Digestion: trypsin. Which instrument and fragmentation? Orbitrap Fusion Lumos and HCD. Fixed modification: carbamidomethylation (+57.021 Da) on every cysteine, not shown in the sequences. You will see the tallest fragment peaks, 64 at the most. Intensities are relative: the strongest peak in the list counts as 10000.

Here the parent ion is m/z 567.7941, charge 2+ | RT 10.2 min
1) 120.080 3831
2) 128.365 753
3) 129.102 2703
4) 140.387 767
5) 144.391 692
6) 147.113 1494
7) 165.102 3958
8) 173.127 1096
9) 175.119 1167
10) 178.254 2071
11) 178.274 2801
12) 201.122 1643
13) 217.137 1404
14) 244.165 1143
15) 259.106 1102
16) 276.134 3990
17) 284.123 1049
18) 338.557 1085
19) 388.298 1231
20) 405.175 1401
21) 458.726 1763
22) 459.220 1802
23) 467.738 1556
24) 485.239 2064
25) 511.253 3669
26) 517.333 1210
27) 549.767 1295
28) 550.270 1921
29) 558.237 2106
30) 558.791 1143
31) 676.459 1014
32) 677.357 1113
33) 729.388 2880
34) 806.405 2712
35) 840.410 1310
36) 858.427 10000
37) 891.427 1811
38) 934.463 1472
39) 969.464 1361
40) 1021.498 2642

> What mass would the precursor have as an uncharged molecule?
That works out to 1133.574 Da: (m/z − 1.00728) × 2.

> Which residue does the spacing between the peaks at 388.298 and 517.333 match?
The interval measures 129.035 and matches glutamate (E), residue mass 129.043.

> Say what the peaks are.
| m/z | ion |
|---|---|
| 147.113 | y1 |
| 388.298 | y3 |
| 517.333 | y4 |
| 677.357 | y5 |
| 806.405 | y6 |
| 934.463 | y7 |
| 467.738 | y7^2+ |
| 1021.498 | y8 |
| 511.253 | y8^2+ |
| 201.122 | b2 |
| 129.102 | y1-H2O |
| 458.726 | y7-H2O^2+ |
| 459.220 | y7-NH3^2+ |
| 173.127 | a2 |
| 558.791 | p-H2O^2+ |

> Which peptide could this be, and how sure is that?
LSQECEKLK [0.99]

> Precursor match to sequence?
The theoretical m/z is 567.7948, which gives an error of -1.2 ppm.